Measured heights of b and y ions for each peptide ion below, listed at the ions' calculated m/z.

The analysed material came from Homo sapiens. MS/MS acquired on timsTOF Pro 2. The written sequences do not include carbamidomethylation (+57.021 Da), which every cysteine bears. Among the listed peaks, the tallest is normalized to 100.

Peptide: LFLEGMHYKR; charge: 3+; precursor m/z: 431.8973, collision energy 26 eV
(261.160,47) [b2]
(302.172,92) [y4^2+]
(303.214,36) [y2]
(396.203,60) [y6^2+]
(460.724,13) [y7^2+]
(466.277,100) [y3]
(517.266,57) [y8^2+]
(603.336,90) [y4]
(734.377,13) [y5]
(791.398,55) [y6]
(920.441,27) [y7]

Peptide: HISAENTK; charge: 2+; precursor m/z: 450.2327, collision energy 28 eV
(362.203,60) [y3]
(491.246,38) [y4]
(538.262,100) [b5]
(562.283,17) [y5]
(649.315,90) [y6]
(762.399,62) [y7]

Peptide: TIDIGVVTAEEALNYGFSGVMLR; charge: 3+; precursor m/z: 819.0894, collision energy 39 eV
(215.139,100) [b2]
(330.166,46) [b3]
(419.243,14) [y3]
(518.312,78) [y4]
(575.333,74) [y5]
(662.365,61) [y6]
(809.434,30) [y7]
(866.455,16) [y8]
(870.493,30) [b9]
(1029.519,16) [y9]
(1256.646,37) [y11]
(1327.683,16) [y12]

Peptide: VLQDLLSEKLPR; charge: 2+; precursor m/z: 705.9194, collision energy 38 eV
(272.172,70) [y2]
(341.218,23) [b3]
(385.256,31) [y3]
(456.245,68) [b4]
(513.351,52) [y4]
(569.329,26) [b5]
(642.393,11) [y5]
(729.425,88) [y6]
(769.445,11) [b7]
(842.509,100) [y7]
(955.594,11) [y8]
(1070.620,14) [y9]
(1139.667,25) [b10]
(1198.679,25) [y10]

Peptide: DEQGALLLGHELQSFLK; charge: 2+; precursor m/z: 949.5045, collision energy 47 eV
(373.135,62) [b3]
(407.265,27) [y3]
(430.157,57) [b4]
(494.297,100) [y4]
(501.194,34) [b5]
(614.278,95) [b6]
(622.356,55) [y5]
(727.362,32) [b7]
(735.440,49) [y6]
(864.483,38) [y7]
(1001.541,56) [y8]
(1058.563,93) [y9]
(1163.569,17) [b11]
(1171.647,61) [y10]
(1276.653,15) [b12]
(1284.731,13) [y11]
(1404.712,29) [b13]
(1525.874,41) [y14]
(1638.812,16) [b15]

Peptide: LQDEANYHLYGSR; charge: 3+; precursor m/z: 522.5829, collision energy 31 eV
(319.172,49) [y3]
(366.693,95) [y6^2+]
(448.225,100) [y7^2+]
(482.236,33) [y4]
(505.246,56) [y8^2+]
(540.765,62) [y9^2+]
(595.320,19) [y5]
(732.379,41) [y6]
(895.442,23) [y7]
(1209.565,8) [y10]
(1324.592,22) [y11]

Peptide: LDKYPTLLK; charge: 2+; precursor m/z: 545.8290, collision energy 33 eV
(260.197,11) [y2]
(357.213,13) [b3]
(373.281,37) [y3]
(474.329,5) [y4]
(520.277,47) [b4]
(571.381,100) [y5]
(718.377,25) [b6]
(734.445,22) [y6]
(831.461,25) [b7]
(862.540,10) [y7]
(977.567,24) [y8]

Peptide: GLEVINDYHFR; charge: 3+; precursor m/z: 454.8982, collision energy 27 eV
(300.155,55) [b3]
(369.172,52) [y5^2+]
(459.246,15) [y3]
(482.735,88) [y7^2+]
(532.270,100) [y8^2+]
(622.310,91) [y4]
(737.337,49) [y5]
(851.379,16) [y6]
(964.464,87) [y7]

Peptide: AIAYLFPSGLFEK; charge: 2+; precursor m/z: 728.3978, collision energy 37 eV
(185.128,36) [b2]
(256.166,26) [b3]
(276.155,18) [y2]
(419.229,33) [b4]
(423.224,39) [y3]
(532.313,28) [b5]
(536.308,5) [y4]
(593.329,38) [y5]
(679.381,27) [b6]
(680.361,16) [y6]
(777.414,100) [y7]
(863.466,11) [b8]
(924.483,57) [y8]
(1037.567,26) [y9]
(1200.630,26) [y10]
(1271.667,8) [y11]